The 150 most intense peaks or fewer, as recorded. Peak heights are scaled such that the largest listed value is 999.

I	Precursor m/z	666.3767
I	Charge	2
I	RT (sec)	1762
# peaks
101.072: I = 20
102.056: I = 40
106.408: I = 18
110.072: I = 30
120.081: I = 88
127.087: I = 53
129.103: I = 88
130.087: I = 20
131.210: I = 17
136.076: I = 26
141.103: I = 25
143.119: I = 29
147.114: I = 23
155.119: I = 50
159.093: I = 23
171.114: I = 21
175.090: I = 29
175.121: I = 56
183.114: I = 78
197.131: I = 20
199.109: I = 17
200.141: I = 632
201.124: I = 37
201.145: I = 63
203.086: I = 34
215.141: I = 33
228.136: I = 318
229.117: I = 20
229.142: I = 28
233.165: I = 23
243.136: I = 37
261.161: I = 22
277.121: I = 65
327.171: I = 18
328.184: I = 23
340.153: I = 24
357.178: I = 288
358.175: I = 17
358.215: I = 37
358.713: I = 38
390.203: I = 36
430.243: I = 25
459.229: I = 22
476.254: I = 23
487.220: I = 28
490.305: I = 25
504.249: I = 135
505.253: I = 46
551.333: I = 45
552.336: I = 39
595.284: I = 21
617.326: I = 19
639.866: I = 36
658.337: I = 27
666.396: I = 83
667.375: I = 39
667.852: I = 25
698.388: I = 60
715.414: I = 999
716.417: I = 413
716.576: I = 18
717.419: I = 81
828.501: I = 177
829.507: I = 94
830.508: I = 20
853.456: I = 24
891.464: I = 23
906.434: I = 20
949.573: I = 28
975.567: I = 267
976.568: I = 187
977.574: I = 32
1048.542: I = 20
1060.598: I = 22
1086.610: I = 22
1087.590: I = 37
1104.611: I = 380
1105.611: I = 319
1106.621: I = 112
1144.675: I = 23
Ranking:
- NIEFIPQTTLR, confident, 99%
Chemical formula: C60H98N16O18; Monoisotopic mass: 1330.7245 Da; Explained intensity: 81%; Observed mass: 1330.739 Da
Identified fragments: 101.072 imm Q, 102.056 imm E, 120.081 imm F, 175.121 y1, 197.131 internal TL-H2O, 200.141 a2, 201.145 a2 isotope, 215.141 internal TL, 228.136 b2, 229.142 b2 isotope, 233.165 internal FI-CO, 243.136 internal IE, 261.161 internal FI, 277.121 internal EF, 327.171 internal PQT, 340.153 b3-NH3, 357.178 b3, 358.215 y6++, 390.203 internal IEF, 476.254 a4, 487.220 b4-NH3, 490.305 y4, 504.249 b4, 505.253 b4 isotope, 617.326 b5, 698.388 y6-NH3, 715.414 y6, 716.417 y6 isotope, 717.419 y6 2nd isotope, 828.501 y7, 829.507 y7 isotope, 830.508 y7 2nd isotope, 975.567 y8, 976.568 y8 isotope, 977.574 y8 2nd isotope, 1086.610 y9-H2O, 1087.590 y9-NH3, 1104.611 y9, 1105.611 y9 isotope, 1106.621 y9 2nd isotope

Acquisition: Sample details: material: cells; genotype: wild type; treatment: electron donor: ethanol; dose: 20 mM; medium: sulfate basal medium with cobalt and vitamin B12; time: mid-exponential phase. The proteins were cleaved with trypsin. Setup: Orbitrap Exploris 480, HCD.